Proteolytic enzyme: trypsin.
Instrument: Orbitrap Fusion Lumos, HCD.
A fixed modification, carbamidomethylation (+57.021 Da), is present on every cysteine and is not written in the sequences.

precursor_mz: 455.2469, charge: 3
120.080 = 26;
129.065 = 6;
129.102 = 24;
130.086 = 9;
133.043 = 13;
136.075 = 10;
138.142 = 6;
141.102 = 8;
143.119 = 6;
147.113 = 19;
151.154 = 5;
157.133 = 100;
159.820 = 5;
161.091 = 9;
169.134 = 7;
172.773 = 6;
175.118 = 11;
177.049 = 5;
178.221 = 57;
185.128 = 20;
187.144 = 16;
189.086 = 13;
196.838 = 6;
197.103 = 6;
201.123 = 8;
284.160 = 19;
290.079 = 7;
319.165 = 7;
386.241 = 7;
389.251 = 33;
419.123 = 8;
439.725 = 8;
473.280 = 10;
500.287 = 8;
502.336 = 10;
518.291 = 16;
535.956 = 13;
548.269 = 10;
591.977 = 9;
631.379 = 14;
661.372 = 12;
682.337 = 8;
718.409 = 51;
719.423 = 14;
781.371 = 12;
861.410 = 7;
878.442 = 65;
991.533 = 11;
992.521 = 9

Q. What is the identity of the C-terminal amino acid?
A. Lysine [K].

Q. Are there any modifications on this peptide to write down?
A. Yes, the peptide is modified: a diglycine remnant of ubiquitin on K10.

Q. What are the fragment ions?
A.
147.11  y_1 +K
389.25  y_2 +K(+114.04)
518.29  y_3 +E
631.38  y_4 +L
718.41  y_5 +S
878.44  y_6 +C
439.73  y_6^2
991.53  y_7 +I
185.13  b_2 +AI
129.10  y_1-H2O
130.09  y_1-NH3
500.29  y_3-H2O
861.41  y_6-NH3
157.13  a_2
161.09  ST-CO internal
189.09  ST internal
201.12  IS internal
133.04  Imm-C(cam)

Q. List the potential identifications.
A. AISTICSLEK(+114.04)K, almost certain